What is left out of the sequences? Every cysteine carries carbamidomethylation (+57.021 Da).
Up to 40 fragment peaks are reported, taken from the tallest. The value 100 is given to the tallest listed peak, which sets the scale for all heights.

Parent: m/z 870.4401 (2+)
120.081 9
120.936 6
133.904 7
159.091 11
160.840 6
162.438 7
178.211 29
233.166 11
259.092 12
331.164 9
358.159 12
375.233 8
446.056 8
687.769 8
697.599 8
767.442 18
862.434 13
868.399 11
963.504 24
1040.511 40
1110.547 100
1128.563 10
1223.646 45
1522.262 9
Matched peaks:
m/z 120.081: imm F
m/z 159.091: imm W
m/z 331.164: b4
m/z 375.233: y3
m/z 862.434: y9
m/z 963.504: y10
m/z 1110.547: y11
m/z 1223.646: y12
Proposed sequence: TTGAWIFTGGTNTGVTR
Conf.: 0.90
Competing matches: nothing close
Mods: none
Formula: C76H118N22O25
Mass error: +1.0 ppm
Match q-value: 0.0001
Observed mass: 1738.866 Da
Order not fixed by the main ion series: T1-A4, G9-G14, V15-R17

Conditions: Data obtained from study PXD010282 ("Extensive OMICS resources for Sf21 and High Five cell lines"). The study covers Spodoptera frugiperda and Trichoplusia ni. Sample details: strain: High Five; material: cells; extract: tryptic peptides, high pH reversed-phase prefractionated; method: MaxQuant Andromeda peak list, HCD FTMS. enzyme=trypsin. These are deconvoluted peaks, so an ion of higher charge, the precursor included, can appear at its 1+ m/z.